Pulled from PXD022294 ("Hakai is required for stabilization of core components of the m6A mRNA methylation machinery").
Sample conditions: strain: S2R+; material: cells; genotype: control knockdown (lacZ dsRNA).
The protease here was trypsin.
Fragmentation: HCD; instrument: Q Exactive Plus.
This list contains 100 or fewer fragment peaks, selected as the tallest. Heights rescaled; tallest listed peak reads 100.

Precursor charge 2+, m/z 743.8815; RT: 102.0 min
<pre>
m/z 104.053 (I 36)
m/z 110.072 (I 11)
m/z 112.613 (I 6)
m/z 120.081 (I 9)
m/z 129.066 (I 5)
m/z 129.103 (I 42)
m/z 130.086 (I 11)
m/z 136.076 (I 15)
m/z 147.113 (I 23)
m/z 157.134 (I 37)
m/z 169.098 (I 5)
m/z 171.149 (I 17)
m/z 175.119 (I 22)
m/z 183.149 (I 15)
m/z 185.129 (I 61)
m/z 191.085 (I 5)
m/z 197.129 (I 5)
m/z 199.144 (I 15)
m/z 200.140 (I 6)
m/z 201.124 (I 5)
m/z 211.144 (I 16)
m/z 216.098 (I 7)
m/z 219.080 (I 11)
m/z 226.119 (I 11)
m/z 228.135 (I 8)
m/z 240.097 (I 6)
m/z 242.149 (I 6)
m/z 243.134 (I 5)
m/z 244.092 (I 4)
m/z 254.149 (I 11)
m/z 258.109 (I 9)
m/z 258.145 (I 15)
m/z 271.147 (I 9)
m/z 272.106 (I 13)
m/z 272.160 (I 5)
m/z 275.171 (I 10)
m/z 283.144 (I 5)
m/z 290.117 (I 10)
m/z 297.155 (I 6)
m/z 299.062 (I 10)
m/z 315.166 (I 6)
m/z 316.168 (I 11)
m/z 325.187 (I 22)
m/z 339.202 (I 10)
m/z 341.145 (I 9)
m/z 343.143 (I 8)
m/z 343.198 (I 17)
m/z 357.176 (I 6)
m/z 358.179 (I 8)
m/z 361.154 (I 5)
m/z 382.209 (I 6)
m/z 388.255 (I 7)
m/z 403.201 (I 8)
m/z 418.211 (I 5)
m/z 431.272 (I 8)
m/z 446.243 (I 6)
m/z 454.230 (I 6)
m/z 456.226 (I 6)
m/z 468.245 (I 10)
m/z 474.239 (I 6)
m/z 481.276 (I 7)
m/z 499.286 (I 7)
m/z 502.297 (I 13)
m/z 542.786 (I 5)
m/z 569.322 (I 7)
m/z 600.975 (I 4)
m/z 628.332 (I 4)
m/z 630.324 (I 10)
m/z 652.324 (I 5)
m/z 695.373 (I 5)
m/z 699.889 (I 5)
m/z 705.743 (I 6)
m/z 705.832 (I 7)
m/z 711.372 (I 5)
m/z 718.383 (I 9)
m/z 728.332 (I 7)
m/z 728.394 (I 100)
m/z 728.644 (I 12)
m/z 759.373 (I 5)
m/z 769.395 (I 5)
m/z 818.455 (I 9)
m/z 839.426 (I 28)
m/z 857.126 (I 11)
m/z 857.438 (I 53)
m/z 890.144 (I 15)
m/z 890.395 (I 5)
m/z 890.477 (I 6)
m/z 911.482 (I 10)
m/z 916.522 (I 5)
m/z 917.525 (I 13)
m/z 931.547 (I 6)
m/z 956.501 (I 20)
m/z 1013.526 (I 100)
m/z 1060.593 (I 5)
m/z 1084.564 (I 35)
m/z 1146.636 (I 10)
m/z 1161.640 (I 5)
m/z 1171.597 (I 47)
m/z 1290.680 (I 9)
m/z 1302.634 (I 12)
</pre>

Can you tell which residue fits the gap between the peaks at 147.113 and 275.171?
With a residue mass of 128.059, glutamine (Q) matches the gap of 128.058.

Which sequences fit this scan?
LAMSAGVEPENIQK
Reliability: almost certain, 99%
Not ruled out: none found

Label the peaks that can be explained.
y1 (147.113), y2 (275.171), y3 (388.255), y4 (502.297), y6 (728.394), y7 (857.438), y8 (956.501), y9 (1013.526), y10 (1084.564), y10++ (542.786), y11 (1171.597), y12 (1302.634), b2 (185.129), b3 (316.168), b4 (403.201), b5 (474.239), b7 (630.324), b8 (759.373), y1-H2O (129.103), y1-NH3 (130.086), y2-NH3 (258.145), y6-NH3 (711.372), y7-H2O (839.426), b5-H2O (456.226), a2 (157.134), a5 (446.243), int AG (129.066), int MS-CO (191.085), int NI-CO (200.140), int SAG (216.098), int MS (219.080), int NI (228.135), int IQ (242.149), int EN (244.092), int AMS-H2O (272.106), int AMS (290.117), int SAGV (315.166), int PEN (341.145), int ENI (357.176), int AMSA (361.154), int PENI (454.230), imm M (104.053)

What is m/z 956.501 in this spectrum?
That peak, m/z 956.501, is y8: the last 8 residues (VEPENIQK), charge 1+.

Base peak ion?
The ion observed at m/z 728.394 is y6. It represents the last 6 residues (PENIQK), charge 1+.

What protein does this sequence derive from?
Muscle-specific protein 300 kDa (Msp300, M9MRD1), residues 11689 to 11702.